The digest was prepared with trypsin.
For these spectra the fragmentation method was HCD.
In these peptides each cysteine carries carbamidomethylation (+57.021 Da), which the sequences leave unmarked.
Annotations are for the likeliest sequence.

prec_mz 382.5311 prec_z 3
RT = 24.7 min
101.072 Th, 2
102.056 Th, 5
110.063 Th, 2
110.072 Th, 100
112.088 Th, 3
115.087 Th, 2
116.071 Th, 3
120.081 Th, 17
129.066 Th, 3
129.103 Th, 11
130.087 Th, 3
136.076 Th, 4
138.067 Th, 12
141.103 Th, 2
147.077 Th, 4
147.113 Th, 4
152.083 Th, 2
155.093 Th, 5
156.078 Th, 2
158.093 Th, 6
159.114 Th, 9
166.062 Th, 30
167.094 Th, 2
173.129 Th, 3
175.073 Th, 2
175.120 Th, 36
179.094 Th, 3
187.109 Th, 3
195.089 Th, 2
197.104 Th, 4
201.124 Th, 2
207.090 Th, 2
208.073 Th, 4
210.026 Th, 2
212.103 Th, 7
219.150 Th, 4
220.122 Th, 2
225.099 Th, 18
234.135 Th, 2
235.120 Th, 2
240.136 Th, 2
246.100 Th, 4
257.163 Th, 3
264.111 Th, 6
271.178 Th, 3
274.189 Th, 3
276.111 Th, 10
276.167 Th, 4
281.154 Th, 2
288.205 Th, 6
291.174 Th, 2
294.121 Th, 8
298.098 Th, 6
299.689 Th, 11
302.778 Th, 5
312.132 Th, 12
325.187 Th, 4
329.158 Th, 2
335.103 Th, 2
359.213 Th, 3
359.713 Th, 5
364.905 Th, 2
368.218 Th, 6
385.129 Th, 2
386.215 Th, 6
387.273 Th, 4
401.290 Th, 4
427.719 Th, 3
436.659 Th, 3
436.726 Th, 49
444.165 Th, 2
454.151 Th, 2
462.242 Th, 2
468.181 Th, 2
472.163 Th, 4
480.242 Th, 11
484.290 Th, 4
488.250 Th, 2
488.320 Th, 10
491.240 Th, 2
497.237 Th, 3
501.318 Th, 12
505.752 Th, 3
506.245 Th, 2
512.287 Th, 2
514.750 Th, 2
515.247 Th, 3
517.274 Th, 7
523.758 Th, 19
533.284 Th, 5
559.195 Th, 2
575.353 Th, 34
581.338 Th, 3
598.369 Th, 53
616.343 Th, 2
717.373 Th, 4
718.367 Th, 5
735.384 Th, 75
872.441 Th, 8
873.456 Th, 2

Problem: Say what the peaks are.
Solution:
175.120: y1
288.205: y2
401.290: y3
488.320: y4
575.353: y5
735.384: y6
872.441: y7
436.726: y7^2
480.242: y8^2
523.758: y9^2
187.109: b2
158.093: y1-NH3
271.178: y2-NH3
717.373: y6-H2O
427.719: y7-H2O^2
514.750: y9-H2O^2
515.247: y9-NH3^2
159.114: a2
147.077: internal SS-CO
173.129: internal SL-CO
175.073: internal SS
197.104: internal SH-CO
201.124: internal SL
207.090: internal SH-H2O
225.099: internal SH
294.121: internal SSH-H2O
298.098: internal HC
312.132: internal SSH
335.103: internal CSS
385.129: internal SHC
472.163: internal SSHC
110.072: H immonium
112.088: R-NH3 immonium

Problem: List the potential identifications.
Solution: VSSHCSSLLR
Conf.: 0.99